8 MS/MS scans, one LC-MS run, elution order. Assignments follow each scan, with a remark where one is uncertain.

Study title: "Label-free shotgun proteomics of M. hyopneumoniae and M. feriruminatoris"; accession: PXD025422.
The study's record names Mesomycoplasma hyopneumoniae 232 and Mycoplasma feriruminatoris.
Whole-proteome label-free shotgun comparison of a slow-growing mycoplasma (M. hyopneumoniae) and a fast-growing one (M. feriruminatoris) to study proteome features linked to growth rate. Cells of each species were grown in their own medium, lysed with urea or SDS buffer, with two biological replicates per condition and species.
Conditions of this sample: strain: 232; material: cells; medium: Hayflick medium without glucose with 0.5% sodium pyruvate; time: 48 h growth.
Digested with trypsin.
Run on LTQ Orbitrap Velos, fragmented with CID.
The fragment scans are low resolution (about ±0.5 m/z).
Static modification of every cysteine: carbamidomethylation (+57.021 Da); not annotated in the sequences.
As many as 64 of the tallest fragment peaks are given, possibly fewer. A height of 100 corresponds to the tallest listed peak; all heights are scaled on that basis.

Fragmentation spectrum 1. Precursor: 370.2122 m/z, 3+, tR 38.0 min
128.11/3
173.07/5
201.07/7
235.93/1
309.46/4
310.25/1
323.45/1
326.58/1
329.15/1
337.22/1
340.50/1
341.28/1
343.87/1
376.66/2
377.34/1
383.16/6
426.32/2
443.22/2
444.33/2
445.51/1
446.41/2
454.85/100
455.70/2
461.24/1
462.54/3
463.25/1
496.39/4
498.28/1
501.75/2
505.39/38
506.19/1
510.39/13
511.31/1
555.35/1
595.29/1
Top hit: VTGVANALAHR, very strong, 99%
Elemental formula: C47H81N17O14
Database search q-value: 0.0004
Species: Bos taurus
Termini: one end was not made by the enzyme
Fragment ions:
128.11/3 <?>
173.07/5 <a2>
201.07/7 <b2>
235.93/1 <?>
309.46/4 <?>
310.25/1 <?>
323.45/1 <?>
326.58/1 <?>
329.15/1 <?>
337.22/1 <?>
340.50/1 <?>
341.28/1 <?>
343.87/1 <?>
376.66/2 <y7++>
377.34/1 <?>
383.16/6 <y3>
426.32/2 <y8++>
443.22/2 <?>
444.33/2 <?>
445.51/1 <?>
446.41/2 <?>
454.85/100 <y9++>
455.70/2 <?>
461.24/1 <?>
462.54/3 <?>
463.25/1 <?>
496.39/4 <?>
498.28/1 <?>
501.75/2 <?>
505.39/38 <y10++>
506.19/1 <?>
510.39/13 <?>
511.31/1 <?>
555.35/1 <?>
595.29/1 <?>

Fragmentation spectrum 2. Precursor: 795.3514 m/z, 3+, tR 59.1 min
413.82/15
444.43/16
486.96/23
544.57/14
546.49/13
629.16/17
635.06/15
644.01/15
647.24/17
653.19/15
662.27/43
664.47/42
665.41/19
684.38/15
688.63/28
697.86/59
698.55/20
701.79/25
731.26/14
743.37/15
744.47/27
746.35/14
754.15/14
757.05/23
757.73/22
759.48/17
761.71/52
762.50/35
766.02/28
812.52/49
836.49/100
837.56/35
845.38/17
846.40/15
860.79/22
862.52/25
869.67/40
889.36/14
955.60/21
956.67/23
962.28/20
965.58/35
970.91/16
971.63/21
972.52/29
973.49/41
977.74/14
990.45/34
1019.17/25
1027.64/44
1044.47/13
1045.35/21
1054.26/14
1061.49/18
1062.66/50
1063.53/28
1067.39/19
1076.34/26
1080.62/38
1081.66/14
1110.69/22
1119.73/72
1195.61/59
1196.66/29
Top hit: N(deam)TTNNTNTQAQDDEGDGYLALK, very weak, 30%; NTTNN(deam)TNTQAQDDEGDGYLALK, very weak, 30%; NTTN(deam)NTNTQAQDDEGDGYLALK, very weak, 20%; NTTNNTN(deam)TQAQDDEGDGYLALK, very weak, 15%
Species: Mesomycoplasma hyopneumoniae
Fragment ions, assuming the first:
413.82/15 <?>
444.43/16 <y4>
486.96/23 <?>
544.57/14 <?>
546.49/13 <?>
629.16/17 <?>
635.06/15 <?>
644.01/15 <b12-H2O++>
647.24/17 <b6>
653.19/15 <?>
662.27/43 <y12++>
664.47/42 <y6>
665.41/19 <y6 isotope>
684.38/15 <?>
688.63/28 <?>
697.86/59 <y13++>
698.55/20 <?>
701.79/25 <?>
731.26/14 <?>
743.37/15 <b7-H2O>
744.47/27 <?>
746.35/14 <?>
754.15/14 <?>
757.05/23 <?>
757.73/22 <?>
759.48/17 <?>
761.71/52 <y14++>
762.50/35 <?>
766.02/28 <b14-H2O++>
812.52/49 <y15++>
836.49/100 <y8>
837.56/35 <y8 isotope>
845.38/17 <b8-NH3>
846.40/15 <?>
860.79/22 <?>
862.52/25 <b8>
869.67/40 <y16++>
889.36/14 <b17++>
955.60/21 <?>
956.67/23 <?>
962.28/20 <?>
965.58/35 <y9>
970.91/16 <b18++>
971.63/21 <?>
972.52/29 <?>
973.49/41 <b9-NH3>
977.74/14 <?>
990.45/34 <b9>
1019.17/25 <?>
1027.64/44 <b19++>
1044.47/13 <b10-NH3>
1045.35/21 <?>
1054.26/14 <?>
1061.49/18 <b10>
1062.66/50 <?>
1063.53/28 <?>
1067.39/19 <?>
1076.34/26 <?>
1080.62/38 <y10>
1081.66/14 <y10 isotope>
1110.69/22 <b21-H2O++>
1119.73/72 <b21++>
1195.61/59 <y11>
1196.66/29 <y11 isotope>

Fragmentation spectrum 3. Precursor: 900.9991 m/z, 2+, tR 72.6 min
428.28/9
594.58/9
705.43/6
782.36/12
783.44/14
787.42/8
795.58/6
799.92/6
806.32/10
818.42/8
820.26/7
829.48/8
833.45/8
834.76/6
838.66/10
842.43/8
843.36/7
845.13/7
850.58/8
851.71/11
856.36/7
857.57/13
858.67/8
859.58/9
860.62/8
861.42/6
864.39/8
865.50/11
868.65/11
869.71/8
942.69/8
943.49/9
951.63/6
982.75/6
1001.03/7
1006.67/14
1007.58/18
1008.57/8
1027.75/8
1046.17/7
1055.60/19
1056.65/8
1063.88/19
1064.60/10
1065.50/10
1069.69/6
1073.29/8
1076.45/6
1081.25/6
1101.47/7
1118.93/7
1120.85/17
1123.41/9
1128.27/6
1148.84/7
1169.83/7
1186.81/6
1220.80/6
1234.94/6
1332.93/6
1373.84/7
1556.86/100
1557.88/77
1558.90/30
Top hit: RLQVINAFINSGQDPK with an M+1 precursor, very weak, 35%
Fragment ions:
428.28/9 <?>
594.58/9 <?>
705.43/6 <?>
782.36/12 <?>
783.44/14 <?>
787.42/8 <?>
795.58/6 <b7>
799.92/6 <?>
806.32/10 <?>
818.42/8 <?>
820.26/7 <?>
829.48/8 <?>
833.45/8 <?>
834.76/6 <?>
838.66/10 <?>
842.43/8 <?>
843.36/7 <?>
845.13/7 <?>
850.58/8 <?>
851.71/11 <?>
856.36/7 <?>
857.57/13 <?>
858.67/8 <?>
859.58/9 <?>
860.62/8 <?>
861.42/6 <?>
864.39/8 <?>
865.50/11 <?>
868.65/11 <?>
869.71/8 <?>
942.69/8 <b8>
943.49/9 <?>
951.63/6 <?>
982.75/6 <?>
1001.03/7 <?>
1006.67/14 <?>
1007.58/18 <?>
1008.57/8 <?>
1027.75/8 <?>
1046.17/7 <?>
1055.60/19 <b9>
1056.65/8 <b9 isotope>
1063.88/19 <?>
1064.60/10 <?>
1065.50/10 <?>
1069.69/6 <?>
1073.29/8 <?>
1076.45/6 <y10>
1081.25/6 <?>
1101.47/7 <?>
1118.93/7 <?>
1120.85/17 <?>
1123.41/9 <?>
1128.27/6 <?>
1148.84/7 <?>
1169.83/7 <b10>
1186.81/6 <?>
1220.80/6 <?>
1234.94/6 <?>
1332.93/6 <?>
1373.84/7 <?>
1556.86/100 <b14>
1557.88/77 <b14 isotope>
1558.90/30 <?>

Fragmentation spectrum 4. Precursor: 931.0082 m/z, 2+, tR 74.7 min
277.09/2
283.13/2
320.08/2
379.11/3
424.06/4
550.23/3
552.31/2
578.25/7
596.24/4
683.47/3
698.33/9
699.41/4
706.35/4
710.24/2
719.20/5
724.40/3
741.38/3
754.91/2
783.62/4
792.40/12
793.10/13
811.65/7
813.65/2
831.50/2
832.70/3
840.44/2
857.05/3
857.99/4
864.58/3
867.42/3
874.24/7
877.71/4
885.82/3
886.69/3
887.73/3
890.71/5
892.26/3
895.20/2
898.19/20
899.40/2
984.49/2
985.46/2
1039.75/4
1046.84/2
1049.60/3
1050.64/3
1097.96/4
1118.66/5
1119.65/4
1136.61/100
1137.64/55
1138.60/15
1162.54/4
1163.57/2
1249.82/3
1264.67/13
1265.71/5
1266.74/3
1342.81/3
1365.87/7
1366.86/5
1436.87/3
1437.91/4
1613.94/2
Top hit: LYFATKPEVISYSITK with an M+1 precursor, very strong, 99%
Elemental formula: C89H138N18O25
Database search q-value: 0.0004
Species: Mesomycoplasma hyopneumoniae
Fragment ions:
277.09/2 <b2>
283.13/2 <?>
320.08/2 <?>
379.11/3 <?>
424.06/4 <b3>
550.23/3 <?>
552.31/2 <?>
578.25/7 <b5-H2O>
596.24/4 <b5>
683.47/3 <y12++>
698.33/9 <y6>
699.41/4 <y6 isotope>
706.35/4 <b6-H2O>
710.24/2 <?>
719.20/5 <?>
724.40/3 <b6>
741.38/3 <?>
754.91/2 <?>
783.62/4 <?>
792.40/12 <y14++>
793.10/13 <?>
811.65/7 <?>
813.65/2 <?>
831.50/2 <?>
832.70/3 <?>
840.44/2 <?>
857.05/3 <?>
857.99/4 <?>
864.58/3 <?>
867.42/3 <?>
874.24/7 <?>
877.71/4 <?>
885.82/3 <?>
886.69/3 <?>
887.73/3 <?>
890.71/5 <?>
892.26/3 <?>
895.20/2 <?>
898.19/20 <?>
899.40/2 <?>
984.49/2 <?>
985.46/2 <?>
1039.75/4 <?>
1046.84/2 <?>
1049.60/3 <b9>
1050.64/3 <?>
1097.96/4 <?>
1118.66/5 <y10-H2O>
1119.65/4 <?>
1136.61/100 <y10>
1137.64/55 <y10 isotope>
1138.60/15 <?>
1162.54/4 <b10>
1163.57/2 <b10 isotope>
1249.82/3 <b11>
1264.67/13 <y11>
1265.71/5 <y11 isotope>
1266.74/3 <?>
1342.81/3 <?>
1365.87/7 <y12>
1366.86/5 <y12 isotope>
1436.87/3 <y13>
1437.91/4 <?>
1613.94/2 <?>

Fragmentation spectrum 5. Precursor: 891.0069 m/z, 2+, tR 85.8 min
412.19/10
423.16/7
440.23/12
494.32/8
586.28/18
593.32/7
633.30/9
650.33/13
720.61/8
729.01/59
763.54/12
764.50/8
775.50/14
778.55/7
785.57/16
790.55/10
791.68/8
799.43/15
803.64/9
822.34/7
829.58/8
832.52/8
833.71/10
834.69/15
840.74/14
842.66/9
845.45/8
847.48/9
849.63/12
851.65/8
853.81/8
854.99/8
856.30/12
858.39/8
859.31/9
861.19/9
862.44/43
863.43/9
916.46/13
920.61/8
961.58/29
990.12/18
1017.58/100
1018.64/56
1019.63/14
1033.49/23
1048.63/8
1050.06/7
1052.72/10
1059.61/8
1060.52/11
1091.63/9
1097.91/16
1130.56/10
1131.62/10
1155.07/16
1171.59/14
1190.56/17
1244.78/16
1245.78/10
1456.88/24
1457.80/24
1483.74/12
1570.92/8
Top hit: IPLPDNLPAQQVSFIK with an M+1 precursor, very strong, 99%
Elemental formula: C83H134N20O23
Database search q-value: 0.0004
Species: Mesomycoplasma hyopneumoniae
Fragment ions:
412.19/10 <?>
423.16/7 <?>
440.23/12 <?>
494.32/8 <y4>
586.28/18 <?>
593.32/7 <y5>
633.30/9 <b6-NH3>
650.33/13 <b6>
720.61/8 <?>
729.01/59 <y13++>
763.54/12 <b7>
764.50/8 <?>
775.50/14 <?>
778.55/7 <?>
785.57/16 <y14++>
790.55/10 <?>
791.68/8 <?>
799.43/15 <?>
803.64/9 <?>
822.34/7 <?>
829.58/8 <?>
832.52/8 <?>
833.71/10 <?>
834.69/15 <?>
840.74/14 <?>
842.66/9 <?>
845.45/8 <?>
847.48/9 <?>
849.63/12 <y7>
851.65/8 <?>
853.81/8 <?>
854.99/8 <?>
856.30/12 <?>
858.39/8 <?>
859.31/9 <?>
861.19/9 <?>
862.44/43 <?>
863.43/9 <?>
916.46/13 <?>
920.61/8 <y8>
961.58/29 <?>
990.12/18 <?>
1017.58/100 <y9>
1018.64/56 <y9 isotope>
1019.63/14 <?>
1033.49/23 <?>
1048.63/8 <?>
1050.06/7 <?>
1052.72/10 <?>
1059.61/8 <b10>
1060.52/11 <?>
1091.63/9 <?>
1097.91/16 <?>
1130.56/10 <?>
1131.62/10 <?>
1155.07/16 <?>
1171.59/14 <?>
1190.56/17 <?>
1244.78/16 <y11>
1245.78/10 <y11 isotope>
1456.88/24 <y13>
1457.80/24 <y13 isotope>
1483.74/12 <?>
1570.92/8 <?>

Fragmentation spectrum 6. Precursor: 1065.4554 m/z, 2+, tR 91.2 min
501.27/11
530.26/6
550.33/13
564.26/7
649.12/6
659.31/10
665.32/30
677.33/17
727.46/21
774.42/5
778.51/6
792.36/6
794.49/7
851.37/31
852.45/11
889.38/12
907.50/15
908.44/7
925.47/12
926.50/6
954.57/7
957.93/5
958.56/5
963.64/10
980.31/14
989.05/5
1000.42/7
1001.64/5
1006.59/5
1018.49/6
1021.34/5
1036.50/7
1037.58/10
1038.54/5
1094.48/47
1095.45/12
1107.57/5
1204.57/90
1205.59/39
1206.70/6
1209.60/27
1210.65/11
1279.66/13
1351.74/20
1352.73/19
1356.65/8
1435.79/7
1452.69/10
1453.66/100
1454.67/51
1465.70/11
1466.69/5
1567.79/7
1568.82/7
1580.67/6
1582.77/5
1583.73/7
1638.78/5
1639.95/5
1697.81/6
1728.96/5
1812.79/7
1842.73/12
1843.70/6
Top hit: GFIDDEPFDGGEGEN(deam)FDLR, very strong, 99%
Elemental formula: C93H128N22O36
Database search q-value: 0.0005
Species: Mesomycoplasma hyopneumoniae
Fragment ions:
501.27/11 <?>
530.26/6 <b5-H2O>
550.33/13 <y4>
564.26/7 <?>
649.12/6 <?>
659.31/10 <b6-H2O>
665.32/30 <y5>
677.33/17 <b6>
727.46/21 <y13++>
774.42/5 <b7>
778.51/6 <?>
792.36/6 <?>
794.49/7 <y6>
851.37/31 <y7>
852.45/11 <y7 isotope>
889.38/12 <?>
907.50/15 <?>
908.44/7 <?>
925.47/12 <?>
926.50/6 <?>
954.57/7 <y17-H2O++>
957.93/5 <?>
958.56/5 <?>
963.64/10 <y17++>
980.31/14 <y8>
989.05/5 <?>
1000.42/7 <?>
1001.64/5 <?>
1006.59/5 <?>
1018.49/6 <b9-H2O>
1021.34/5 <?>
1036.50/7 <b9>
1037.58/10 <y9>
1038.54/5 <y9 isotope>
1094.48/47 <y10>
1095.45/12 <y10 isotope>
1107.57/5 <?>
1204.57/90 <?>
1205.59/39 <?>
1206.70/6 <?>
1209.60/27 <y11>
1210.65/11 <y11 isotope>
1279.66/13 <b12>
1351.74/20 <?>
1352.73/19 <?>
1356.65/8 <y12>
1435.79/7 <y13-H2O>
1452.69/10 <?>
1453.66/100 <y13>
1454.67/51 <y13 isotope>
1465.70/11 <b14>
1466.69/5 <b14 isotope>
1567.79/7 <?>
1568.82/7 <?>
1580.67/6 <b15>
1582.77/5 <y14>
1583.73/7 <?>
1638.78/5 <?>
1639.95/5 <?>
1697.81/6 <y15>
1728.96/5 <?>
1812.79/7 <y16>
1842.73/12 <b17>
1843.70/6 <b17 isotope>

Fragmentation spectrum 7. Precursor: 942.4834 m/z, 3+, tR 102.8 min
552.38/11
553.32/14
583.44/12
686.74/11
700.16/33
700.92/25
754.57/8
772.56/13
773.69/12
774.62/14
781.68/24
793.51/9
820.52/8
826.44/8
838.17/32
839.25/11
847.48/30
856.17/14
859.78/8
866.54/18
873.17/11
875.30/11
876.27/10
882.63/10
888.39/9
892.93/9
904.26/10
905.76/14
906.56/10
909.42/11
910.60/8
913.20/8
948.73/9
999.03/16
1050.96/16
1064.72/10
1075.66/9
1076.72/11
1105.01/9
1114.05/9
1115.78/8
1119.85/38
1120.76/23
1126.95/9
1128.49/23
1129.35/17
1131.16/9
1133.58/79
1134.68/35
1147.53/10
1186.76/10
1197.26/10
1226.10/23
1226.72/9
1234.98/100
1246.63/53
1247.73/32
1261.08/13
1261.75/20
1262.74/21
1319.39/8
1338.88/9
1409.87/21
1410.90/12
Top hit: QTKPN(deam)QIEPLEHYLGQTWLMEIR, moderate, 80%
Fragment ions:
552.38/11 <b5-H2O>
553.32/14 <?>
583.44/12 <?>
686.74/11 <?>
700.16/33 <b12-H2O++>
700.92/25 <?>
754.57/8 <?>
772.56/13 <?>
773.69/12 <?>
774.62/14 <?>
781.68/24 <?>
793.51/9 <b7-H2O>
820.52/8 <?>
826.44/8 <?>
838.17/32 <b14-H2O++ or y13++>
839.25/11 <?>
847.48/30 <y6>
856.17/14 <?>
859.78/8 <?>
866.54/18 <?>
873.17/11 <?>
875.30/11 <?>
876.27/10 <?>
882.63/10 <?>
888.39/9 <?>
892.93/9 <?>
904.26/10 <?>
905.76/14 <?>
906.56/10 <?>
909.42/11 <?>
910.60/8 <?>
913.20/8 <?>
948.73/9 <?>
999.03/16 <?>
1050.96/16 <?>
1064.72/10 <y17++>
1075.66/9 <?>
1076.72/11 <y8>
1105.01/9 <?>
1114.05/9 <?>
1115.78/8 <?>
1119.85/38 <?>
1120.76/23 <?>
1126.95/9 <?>
1128.49/23 <y18++>
1129.35/17 <?>
1131.16/9 <?>
1133.58/79 <y9>
1134.68/35 <y9 isotope>
1147.53/10 <?>
1186.76/10 <?>
1197.26/10 <?>
1226.10/23 <?>
1226.72/9 <?>
1234.98/100 <y20++>
1246.63/53 <y10>
1247.73/32 <y10 isotope>
1261.08/13 <?>
1261.75/20 <?>
1262.74/21 <?>
1319.39/8 <?>
1338.88/9 <?>
1409.87/21 <y11>
1410.90/12 <y11 isotope>

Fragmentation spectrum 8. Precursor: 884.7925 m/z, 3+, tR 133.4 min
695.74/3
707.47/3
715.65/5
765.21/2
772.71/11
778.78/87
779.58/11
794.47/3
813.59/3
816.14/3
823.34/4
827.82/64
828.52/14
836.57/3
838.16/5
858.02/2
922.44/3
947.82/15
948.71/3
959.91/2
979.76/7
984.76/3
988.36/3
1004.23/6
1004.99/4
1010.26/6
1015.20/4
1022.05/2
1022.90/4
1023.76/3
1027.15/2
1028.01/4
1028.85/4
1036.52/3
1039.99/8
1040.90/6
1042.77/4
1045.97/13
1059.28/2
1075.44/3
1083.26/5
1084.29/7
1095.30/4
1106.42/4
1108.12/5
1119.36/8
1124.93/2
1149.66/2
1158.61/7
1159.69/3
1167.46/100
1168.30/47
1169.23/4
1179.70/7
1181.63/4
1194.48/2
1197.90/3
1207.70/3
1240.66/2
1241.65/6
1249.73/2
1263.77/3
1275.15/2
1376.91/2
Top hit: GLFPASAIFTTDLHSLGQFIQDGSK with an M+2 precursor, very strong, 99%
Elemental formula: C121H184N30O37
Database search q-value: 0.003
Species: Mesomycoplasma hyopneumoniae
Fragment ions:
695.74/3 <?>
707.47/3 <?>
715.65/5 <?>
765.21/2 <?>
772.71/11 <y22-H2O+++ or y14++>
778.78/87 <y22+++>
779.58/11 <?>
794.47/3 <y7>
813.59/3 <?>
816.14/3 <?>
823.34/4 <?>
827.82/64 <y23+++ or b16-H2O++>
828.52/14 <?>
836.57/3 <?>
838.16/5 <?>
858.02/2 <?>
922.44/3 <y8>
947.82/15 <y17++>
948.71/3 <?>
959.91/2 <?>
979.76/7 <?>
984.76/3 <?>
988.36/3 <?>
1004.23/6 <?>
1004.99/4 <?>
1010.26/6 <?>
1015.20/4 <?>
1022.05/2 <?>
1022.90/4 <?>
1023.76/3 <?>
1027.15/2 <?>
1028.01/4 <?>
1028.85/4 <?>
1036.52/3 <?>
1039.99/8 <?>
1040.90/6 <?>
1042.77/4 <?>
1045.97/13 <?>
1059.28/2 <?>
1075.44/3 <?>
1083.26/5 <?>
1084.29/7 <?>
1095.30/4 <?>
1106.42/4 <?>
1108.12/5 <?>
1119.36/8 <?>
1124.93/2 <?>
1149.66/2 <?>
1158.61/7 <?>
1159.69/3 <?>
1167.46/100 <y22++>
1168.30/47 <?>
1169.23/4 <?>
1179.70/7 <y11>
1181.63/4 <?>
1194.48/2 <?>
1197.90/3 <?>
1207.70/3 <?>
1240.66/2 <?>
1241.65/6 <?>
1249.73/2 <?>
1263.77/3 <?>
1275.15/2 <?>
1376.91/2 <?>